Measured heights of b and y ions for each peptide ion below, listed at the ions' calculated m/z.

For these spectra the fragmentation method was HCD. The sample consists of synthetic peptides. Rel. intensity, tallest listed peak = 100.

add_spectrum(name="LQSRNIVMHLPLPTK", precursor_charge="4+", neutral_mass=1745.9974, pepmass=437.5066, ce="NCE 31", MZ=[147.1128,173.1103,242.1499,248.1605,278.1787,300.1666,334.7207,345.2133,356.7086,360.5308,398.2255,403.2502,406.2429,458.2973,468.7704,471.7631,502.6255,534.3046,540.2925,545.3117,555.3501,596.8346,599.3260,631.8681,645.3610,668.4341,701.9030,712.4100,805.4930,811.4785,936.5335,942.5189,1079.5779], i=[28,2,9,21,17,3,2,100,5,3,2,7,7,9,4,2,20,2,39,17,70,9,14,3,11,14,5,5,7,9,3,27,3], assignment=["y1","y3++","b2","y2","y5++","b5++","y6++","y3","b6++","b9+++","b10+++","y7++","b7++","y4","y8++","b8++","y13+++","b14+++","b9++","y14+++","y5","b10++","b5","y11++","b11++","y6","b12++","b6","y7","b7","y8","b8","b9"])

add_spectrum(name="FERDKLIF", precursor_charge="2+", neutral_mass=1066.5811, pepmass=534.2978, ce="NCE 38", MZ=[166.0863,277.1183,279.1703,338.6743,395.2163,433.2194,451.7584,548.2463,676.3413,789.4254,902.5094,920.5200], i=[20,7,12,7,51,10,7,26,100,67,4,5], assignment=["y1","b2","y2","b5++","b6++","b3","b7++","b4","b5","b6","b7","y7"])

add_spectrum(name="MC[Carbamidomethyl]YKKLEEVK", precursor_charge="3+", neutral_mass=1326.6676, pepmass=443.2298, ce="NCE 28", MZ=[147.1128,246.1812,292.0784,309.1789,356.1695,373.2263,375.2238,412.7115,437.2738,455.1417,477.2328,504.2664,518.8055,541.7541,591.2883,598.8208,617.3505,711.3317,745.4454,873.5404], i=[14,24,14,2,1,3,3,3,7,2,2,9,38,8,5,100,12,2,12,4], assignment=["y1","y2","b2","y5++","b5++","y6++","y3","b6++","y7++","b3","b7++","y4","y8++","b8++","b9++","y9++","y5","b5","y6","y7"])

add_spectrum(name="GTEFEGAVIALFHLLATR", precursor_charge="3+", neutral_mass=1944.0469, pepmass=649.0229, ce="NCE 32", MZ=[159.0764,175.1190,276.1666,288.1190,347.2037,355.7190,429.2532,435.1874,460.2878,485.7953,521.3138,573.3719,577.8558,627.3901,662.9086,691.4194,710.4308,755.9407,829.4749,857.4992,970.5833,1041.6204,1154.7045,1253.7728,1381.8314], i=[30,36,15,24,18,12,15,6,24,15,55,30,52,39,21,76,64,45,36,85,55,100,42,6,3], assignment=["b2","y1","y2","b3","y3","y6++","y7++","b4","y4","y8++","y9++","y5","y10++","y11++","y12++","y13++","y6","y14++","y15++","y7","y8","y9","y10","y11","y13"])

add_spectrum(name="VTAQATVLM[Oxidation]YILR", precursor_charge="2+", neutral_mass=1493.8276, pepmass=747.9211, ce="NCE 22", MZ=[175.1190,201.1234,288.2030,400.2191,401.2871,471.2562,564.3504,572.3038,612.3445,647.8630,671.3723,698.3868,711.3858,784.4564,824.4698,923.5383,931.4918,1024.5859,1094.5551,1095.6230,1207.6392,1223.6816,1294.7188,1320.7231], i=[24,21,45,31,10,38,21,14,24,55,24,17,41,10,100,45,7,93,7,69,14,14,14,7], assignment=["y1","b2","y2","b4","y3","b5","y4","b6","y10++","y11++","b7","y12++","y5","b8","y6","y7","b9","y8","b10","y9","b11","y10","y11","b12"])

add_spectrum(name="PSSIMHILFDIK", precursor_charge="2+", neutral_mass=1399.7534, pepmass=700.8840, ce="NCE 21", MZ=[147.1128,185.0921,260.1969,272.1241,375.2238,385.2082,440.2415,516.2487,522.2922,571.2892,608.8416,627.8312,635.3763,652.3575,653.3076,748.4603,766.3916,879.4757,885.5193,1016.5598,1026.5441,1129.6438,1141.5710,1216.6758,1254.6552,1303.7079], i=[12,2,100,4,10,14,2,14,12,9,29,9,12,20,29,11,15,15,22,23,8,4,89,4,16,3], assignment=["y1","b2","y2","b3","y3","b4","b8++","b5","y4","b10++","y10++","b11++","y5","y11++","b6","y6","b7","b8","y7","y8","b9","y9","b10","y10","b11","y11"])

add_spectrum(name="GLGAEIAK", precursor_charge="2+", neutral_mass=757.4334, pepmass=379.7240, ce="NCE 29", MZ=[147.1128,171.1128,218.1499,228.1343,331.2340,351.2133,460.2766,531.3137,588.3351], i=[7,18,20,4,10,1,6,5,100], assignment=["y1","b2","y2","b3","y3","y7++","y4","y5","y6"])

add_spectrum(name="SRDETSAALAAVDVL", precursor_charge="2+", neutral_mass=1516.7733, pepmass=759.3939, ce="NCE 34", MZ=[132.1019,231.1703,244.1404,359.1674,374.1670,409.6856,466.2276,488.2100,501.7462,537.2647,586.7990,589.2576,676.2897,747.3268,818.3639,931.4479,1002.4850,1073.5222,1172.5906,1287.6176], i=[4,16,2,2,9,57,75,4,61,12,1,5,3,20,100,56,43,53,9,57], assignment=["y1","y2","b2","b3","b7++","b8++","b9++","b4","b10++","b11++","b12++","b5","b6","b7","b8","b9","b10","b11","b12","b13"])

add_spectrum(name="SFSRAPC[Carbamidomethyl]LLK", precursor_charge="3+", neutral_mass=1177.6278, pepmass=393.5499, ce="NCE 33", MZ=[147.1128,187.1441,235.1077,260.1969,315.6858,323.6690,373.2809,429.2549,460.2263,472.7709,478.2408,533.3116,546.3051,549.2780,630.3643,701.4014,806.3614], i=[63,1,10,29,2,1,6,13,1,100,6,7,18,4,8,6,3], assignment=["y1","y3++","b2","y2","y5++","b6++","y3","y7++","b8++","y8++","b4","y4","y9++","b5","y5","y6","b7"])

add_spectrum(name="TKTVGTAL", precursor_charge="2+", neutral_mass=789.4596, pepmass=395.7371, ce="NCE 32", MZ=[132.1019,203.1390,230.1499,331.1976,487.2875,588.3351,659.3723,689.4192], i=[100,36,20,10,11,10,10,4], assignment=["y1","y2","b2","b3","b5","b6","b7","y7"])

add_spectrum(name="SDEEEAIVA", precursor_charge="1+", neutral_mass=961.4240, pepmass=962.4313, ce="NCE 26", MZ=[189.1234,203.0663,332.1089,461.1514,590.1940,661.2311,774.3152,873.3836], i=[2,3,8,16,16,100,49,11], assignment=["y2","b2","b3","b4","b5","b6","b7","b8"])

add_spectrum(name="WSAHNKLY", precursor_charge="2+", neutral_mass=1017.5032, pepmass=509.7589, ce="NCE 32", MZ=[182.0812,274.1186,295.1652,337.6847,345.1557,362.6799,373.2032,416.7192,419.2219,423.2602,482.2146,537.3031,596.2576,674.3621,724.3525,745.3992,832.4312,837.4366], i=[100,11,26,13,6,5,17,14,20,7,16,15,22,20,31,20,32,11], assignment=["y1","b2","y2","y5++","b3","b6++","y6++","y7++","b7++","y3","b4","y4","b5","y5","b6","y6","y7","b7"])

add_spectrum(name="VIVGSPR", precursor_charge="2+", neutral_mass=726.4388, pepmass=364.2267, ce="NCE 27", MZ=[175.1190,213.1598,258.1505,272.1717,359.2037,416.2252,515.2936,628.3777], i=[1,17,1,2,2,26,100,7], assignment=["y1","b2","y5++","y2","y3","y4","y5","y6"])

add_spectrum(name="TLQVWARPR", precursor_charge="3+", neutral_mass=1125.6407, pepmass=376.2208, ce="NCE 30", MZ=[175.1190,215.1390,250.1586,272.1717,343.1976,392.7325,428.2728,456.7617,499.3099,513.3038,685.3893,784.4576], i=[8,7,3,11,14,28,1,100,6,28,16,4], assignment=["y1","b2","y4++","y2","b3","y6++","y3","y7++","y4","y8++","y5","y6"])